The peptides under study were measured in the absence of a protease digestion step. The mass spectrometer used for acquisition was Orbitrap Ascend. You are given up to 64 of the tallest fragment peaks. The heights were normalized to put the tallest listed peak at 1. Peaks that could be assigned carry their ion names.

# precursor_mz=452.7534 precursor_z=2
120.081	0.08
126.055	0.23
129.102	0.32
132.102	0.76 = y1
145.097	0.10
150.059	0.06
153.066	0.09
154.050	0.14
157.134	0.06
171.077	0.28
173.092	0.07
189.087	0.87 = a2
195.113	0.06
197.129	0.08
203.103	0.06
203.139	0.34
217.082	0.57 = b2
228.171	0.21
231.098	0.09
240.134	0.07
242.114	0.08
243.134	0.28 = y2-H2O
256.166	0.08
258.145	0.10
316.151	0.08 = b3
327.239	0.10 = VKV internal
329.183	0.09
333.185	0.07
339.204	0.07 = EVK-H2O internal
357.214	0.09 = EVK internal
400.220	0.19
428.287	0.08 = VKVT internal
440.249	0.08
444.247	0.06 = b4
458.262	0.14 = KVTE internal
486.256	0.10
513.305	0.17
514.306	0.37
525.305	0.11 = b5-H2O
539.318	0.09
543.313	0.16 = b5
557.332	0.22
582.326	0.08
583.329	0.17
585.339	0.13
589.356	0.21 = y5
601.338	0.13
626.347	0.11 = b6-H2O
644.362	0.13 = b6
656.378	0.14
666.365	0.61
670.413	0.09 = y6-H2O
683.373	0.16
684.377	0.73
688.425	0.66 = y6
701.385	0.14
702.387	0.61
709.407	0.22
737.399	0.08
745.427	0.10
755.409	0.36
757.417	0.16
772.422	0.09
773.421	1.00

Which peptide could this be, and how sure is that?
1. SEVKVTEL: 99%
Looks chimeric with: KEAALSTAL (2+, m/z 452.26): y2 (203.139) | b2 (258.145) | b3 (329.183) | b4 (400.220) | b5 (513.305) | b7 (701.385) | b8 (772.422)